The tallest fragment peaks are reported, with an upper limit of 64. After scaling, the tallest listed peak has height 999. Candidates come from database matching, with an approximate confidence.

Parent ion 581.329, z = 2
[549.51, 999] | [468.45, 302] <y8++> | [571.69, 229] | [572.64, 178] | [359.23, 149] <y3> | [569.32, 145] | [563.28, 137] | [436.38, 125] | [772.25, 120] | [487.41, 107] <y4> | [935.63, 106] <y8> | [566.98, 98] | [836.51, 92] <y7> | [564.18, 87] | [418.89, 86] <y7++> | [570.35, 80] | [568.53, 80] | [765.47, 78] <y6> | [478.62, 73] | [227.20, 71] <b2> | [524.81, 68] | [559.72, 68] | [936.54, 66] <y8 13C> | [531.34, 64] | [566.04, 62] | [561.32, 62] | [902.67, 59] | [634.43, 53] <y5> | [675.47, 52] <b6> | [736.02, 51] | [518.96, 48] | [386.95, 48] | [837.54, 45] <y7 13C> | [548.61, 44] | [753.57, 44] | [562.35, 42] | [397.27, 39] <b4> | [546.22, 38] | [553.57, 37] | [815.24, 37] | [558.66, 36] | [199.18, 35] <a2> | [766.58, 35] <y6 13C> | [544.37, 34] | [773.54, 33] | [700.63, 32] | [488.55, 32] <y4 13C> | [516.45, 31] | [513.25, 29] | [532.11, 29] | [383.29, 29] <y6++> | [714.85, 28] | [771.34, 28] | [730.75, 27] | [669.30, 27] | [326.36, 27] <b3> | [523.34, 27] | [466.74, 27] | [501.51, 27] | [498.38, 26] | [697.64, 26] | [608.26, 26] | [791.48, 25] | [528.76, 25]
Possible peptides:
#1 LIVAMM(+15.99)KPSR: likely, 75%
#2 LIVAM(+15.99)MKPSR: unlikely, 25%
Localization is not certain.
Protein: Annexin A5 (Anxa5, P48036)
Organism: Mus musculus
Measured neutral mass: 1160.643 Da

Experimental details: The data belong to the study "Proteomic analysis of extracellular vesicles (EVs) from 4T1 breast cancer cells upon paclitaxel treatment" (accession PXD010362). The sample analysed here came from Mus musculus. Conditions of this sample: strain: 4T1; material: extracellular vesicles; treatment: vehicle (cremophor); time: 72 h; medium: EV-depleted medium with 5% FBS. MS instrument: LTQ Orbitrap Elite. Fragment masses are of low resolution, good to about 0.5 m/z.